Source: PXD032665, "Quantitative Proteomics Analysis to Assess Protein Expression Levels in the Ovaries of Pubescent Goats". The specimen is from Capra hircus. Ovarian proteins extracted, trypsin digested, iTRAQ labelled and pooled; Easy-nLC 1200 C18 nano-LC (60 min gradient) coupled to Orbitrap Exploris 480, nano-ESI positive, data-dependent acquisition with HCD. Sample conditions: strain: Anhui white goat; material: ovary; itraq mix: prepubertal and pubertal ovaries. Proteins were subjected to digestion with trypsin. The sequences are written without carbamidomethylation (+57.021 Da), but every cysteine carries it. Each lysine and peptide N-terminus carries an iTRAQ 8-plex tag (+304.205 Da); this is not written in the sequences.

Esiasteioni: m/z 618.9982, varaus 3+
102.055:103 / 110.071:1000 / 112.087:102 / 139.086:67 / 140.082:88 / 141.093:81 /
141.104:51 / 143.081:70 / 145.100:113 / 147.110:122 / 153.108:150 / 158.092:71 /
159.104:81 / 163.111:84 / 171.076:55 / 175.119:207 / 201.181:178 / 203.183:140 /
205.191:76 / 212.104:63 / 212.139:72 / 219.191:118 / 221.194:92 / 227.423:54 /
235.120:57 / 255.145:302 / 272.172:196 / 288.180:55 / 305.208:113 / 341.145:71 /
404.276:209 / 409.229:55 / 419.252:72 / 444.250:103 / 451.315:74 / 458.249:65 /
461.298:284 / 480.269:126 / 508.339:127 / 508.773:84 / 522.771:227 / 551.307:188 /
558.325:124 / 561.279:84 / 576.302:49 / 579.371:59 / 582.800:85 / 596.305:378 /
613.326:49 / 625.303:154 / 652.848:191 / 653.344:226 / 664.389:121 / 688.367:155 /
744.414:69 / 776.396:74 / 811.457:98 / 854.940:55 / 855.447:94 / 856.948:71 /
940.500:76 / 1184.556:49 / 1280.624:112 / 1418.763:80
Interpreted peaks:
175.12  y_1+ +R
272.17  y_2+ +P
409.23  y_3+ +H
480.27  y_4+ +A
551.31  y_5+ +A
664.39  y_6+ +L
811.46  y_7+ +F
940.50  y_8+ +E
1280.62  y_11+ +PNE
419.25  b_1+ +N
288.18  b_2++ +R
458.25  b_5++ +PNE
522.77  b_6++ +E
596.31  b_7++ +F
652.85  b_8++ +L
688.37  b_9++ +A
158.09  y_1-NH3+
255.15  y_2-NH3+
558.33  b_2-NH3+
613.33  p-NH3+++
143.08  AA internal
212.10  PN internal
235.12  HP internal
341.15  PNE internal
102.06  E immonium
110.07  H immonium
112.09  R-NH3 immonium
653.34  b_8++ isotope
Peptide call: NRPNEEFLAAHPR
How sure: very high, 99%
Formula: C74[13C]7H127N26[15N]O23; Theoretical neutral mass: 1853.9803 Da; Explained intensity: 56%; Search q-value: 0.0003; Neutral mass: 1853.973 Da